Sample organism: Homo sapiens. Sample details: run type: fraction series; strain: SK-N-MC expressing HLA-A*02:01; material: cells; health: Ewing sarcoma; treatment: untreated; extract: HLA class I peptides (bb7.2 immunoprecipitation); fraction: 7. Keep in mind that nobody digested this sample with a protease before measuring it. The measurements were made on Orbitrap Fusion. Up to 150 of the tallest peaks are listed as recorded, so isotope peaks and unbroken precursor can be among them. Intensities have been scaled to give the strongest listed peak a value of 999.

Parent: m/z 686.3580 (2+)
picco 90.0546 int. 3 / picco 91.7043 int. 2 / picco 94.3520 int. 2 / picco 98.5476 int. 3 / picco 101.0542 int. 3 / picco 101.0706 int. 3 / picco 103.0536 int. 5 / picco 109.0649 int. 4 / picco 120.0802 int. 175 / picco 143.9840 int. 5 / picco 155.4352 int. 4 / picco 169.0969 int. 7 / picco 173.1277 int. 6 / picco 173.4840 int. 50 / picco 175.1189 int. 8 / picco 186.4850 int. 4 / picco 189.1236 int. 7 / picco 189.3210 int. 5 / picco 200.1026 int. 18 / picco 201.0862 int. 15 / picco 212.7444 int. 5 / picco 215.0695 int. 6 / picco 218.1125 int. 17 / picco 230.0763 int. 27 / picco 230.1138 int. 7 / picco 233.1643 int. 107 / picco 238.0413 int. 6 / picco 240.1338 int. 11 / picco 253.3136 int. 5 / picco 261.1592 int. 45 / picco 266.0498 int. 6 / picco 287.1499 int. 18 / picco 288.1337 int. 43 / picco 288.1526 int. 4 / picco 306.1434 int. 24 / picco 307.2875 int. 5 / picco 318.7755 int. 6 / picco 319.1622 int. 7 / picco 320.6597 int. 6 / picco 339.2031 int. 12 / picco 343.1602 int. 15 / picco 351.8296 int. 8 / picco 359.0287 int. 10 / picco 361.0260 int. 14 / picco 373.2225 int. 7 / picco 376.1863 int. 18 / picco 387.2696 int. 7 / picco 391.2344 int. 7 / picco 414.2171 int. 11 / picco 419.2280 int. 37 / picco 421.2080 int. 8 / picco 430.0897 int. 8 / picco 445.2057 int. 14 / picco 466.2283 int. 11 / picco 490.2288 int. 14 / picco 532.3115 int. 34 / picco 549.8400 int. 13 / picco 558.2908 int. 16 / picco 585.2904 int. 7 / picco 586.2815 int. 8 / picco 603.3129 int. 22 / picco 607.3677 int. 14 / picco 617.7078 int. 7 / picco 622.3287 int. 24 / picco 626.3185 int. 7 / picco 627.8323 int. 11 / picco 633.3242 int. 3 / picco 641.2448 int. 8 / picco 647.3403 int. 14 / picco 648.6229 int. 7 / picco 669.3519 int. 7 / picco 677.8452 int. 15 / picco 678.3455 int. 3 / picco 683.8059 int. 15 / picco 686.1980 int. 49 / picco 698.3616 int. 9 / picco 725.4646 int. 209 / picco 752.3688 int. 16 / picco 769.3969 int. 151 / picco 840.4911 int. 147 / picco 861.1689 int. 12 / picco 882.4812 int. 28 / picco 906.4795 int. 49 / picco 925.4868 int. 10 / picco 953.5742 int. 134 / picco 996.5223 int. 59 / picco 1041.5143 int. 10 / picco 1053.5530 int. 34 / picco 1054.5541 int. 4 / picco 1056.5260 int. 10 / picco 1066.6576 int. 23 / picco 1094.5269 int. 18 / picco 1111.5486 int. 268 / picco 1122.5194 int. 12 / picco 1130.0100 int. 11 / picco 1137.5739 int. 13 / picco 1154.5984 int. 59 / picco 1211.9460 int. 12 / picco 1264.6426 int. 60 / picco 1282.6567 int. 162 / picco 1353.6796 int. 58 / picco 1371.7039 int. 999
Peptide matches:
* FIDNIFRFTQA: 99%
Modified residues: none
Calculated mass: 1370.6983 Da
Mass error: +2.3 ppm
Measured neutral mass: 1370.701 Da
Assigned peaks: y1 90.0546, y2 218.1125, y3 319.1622, y4 466.2283, y5 622.3287, y6 769.3969, y7 882.4812, y8 996.5223, y9 1111.5486, b2 261.1592, b3 376.1863, b4 490.2288, b5 603.3129, b7 906.4795, b8 1053.5530, b9 1154.5984, b10 1282.6567, y2-18 200.1026, y2-17 201.0862, y6-17 752.3688, y9-17 1094.5269, b5-17 586.2815, b9-17 1137.5739, b10-18 1264.6426, b10-17^2+ 633.3242, a2 233.1643, parent-17^2+ 677.8452, parent 1371.7039, internal-DN 230.0763, internal-TQ 230.1138, internal-IDN 343.1602, imm. Q 101.0706, imm. F 120.0802, parent-17^2+ iso1 678.3455, b8 iso1 1054.5541